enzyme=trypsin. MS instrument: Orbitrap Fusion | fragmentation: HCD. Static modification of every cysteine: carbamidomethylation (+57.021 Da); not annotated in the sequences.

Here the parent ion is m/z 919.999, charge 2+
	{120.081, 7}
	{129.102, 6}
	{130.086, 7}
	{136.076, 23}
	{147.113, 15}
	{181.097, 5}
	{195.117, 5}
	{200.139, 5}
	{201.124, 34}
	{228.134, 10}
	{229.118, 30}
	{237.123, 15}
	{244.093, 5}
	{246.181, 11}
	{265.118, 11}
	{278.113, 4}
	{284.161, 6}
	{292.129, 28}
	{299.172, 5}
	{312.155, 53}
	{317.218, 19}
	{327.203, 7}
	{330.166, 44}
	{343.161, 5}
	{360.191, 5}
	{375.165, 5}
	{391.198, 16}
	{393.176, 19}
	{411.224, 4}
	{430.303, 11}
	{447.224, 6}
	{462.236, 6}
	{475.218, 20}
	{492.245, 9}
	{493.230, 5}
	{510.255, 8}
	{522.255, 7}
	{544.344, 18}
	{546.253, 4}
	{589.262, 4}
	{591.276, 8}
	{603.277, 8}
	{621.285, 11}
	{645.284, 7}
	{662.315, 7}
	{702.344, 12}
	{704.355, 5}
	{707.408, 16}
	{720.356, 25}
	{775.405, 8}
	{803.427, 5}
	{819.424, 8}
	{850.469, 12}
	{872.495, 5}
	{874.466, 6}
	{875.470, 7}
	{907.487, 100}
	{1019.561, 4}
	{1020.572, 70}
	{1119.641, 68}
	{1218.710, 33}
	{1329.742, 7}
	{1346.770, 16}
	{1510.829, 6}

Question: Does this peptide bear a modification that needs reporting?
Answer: Yes, list methylation on E10.

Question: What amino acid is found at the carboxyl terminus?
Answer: Lysine, K.

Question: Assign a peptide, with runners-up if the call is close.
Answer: {"DLTYQVVLGE[Methyl]YNLAVK": "90%"}

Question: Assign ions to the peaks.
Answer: {"y1-H2O": 129.102, "y1-NH3": 130.086, "immonium Y": 136.076, "y1": 147.113, "internal QV-CO": 200.139, "a2": 201.124, "internal QV": 228.134, "b2": 229.118, "internal TY-CO": 237.123, "y2": 246.181, "internal TY": 265.118, "internal YN": 278.113, "internal YQ": 292.129, "internal NLA": 299.172, "b3-H2O": 312.155, "y3": 317.218, "internal QVV": 327.203, "b3": 330.166, "internal TYQ-H2O": 375.165, "internal YQV": 391.198, "internal TYQ": 393.176, "y4": 430.303, "internal YNLA": 462.236, "b4-H2O": 475.218, "internal TYQV": 492.245, "b4": 493.230, "y5": 544.344, "b5-H2O": 603.277, "b5": 621.285, "b6-H2O": 702.344, "y6": 707.408, "b6": 720.356, "b7": 819.424, "y7": 850.469, "y8": 907.487, "y9": 1020.572, "y10": 1119.641, "y11": 1218.710, "y12-NH3": 1329.742, "y12": 1346.770}

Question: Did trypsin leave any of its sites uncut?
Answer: The peptide contains none.

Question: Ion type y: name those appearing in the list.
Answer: y1, y2, y3, y4, y5, y6, y7, y8, y9, y10, y11 and y12.

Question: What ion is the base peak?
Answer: m/z 907.487 is due to y8, that is, the last 8 residues (GEYNLAVK), charge 1+.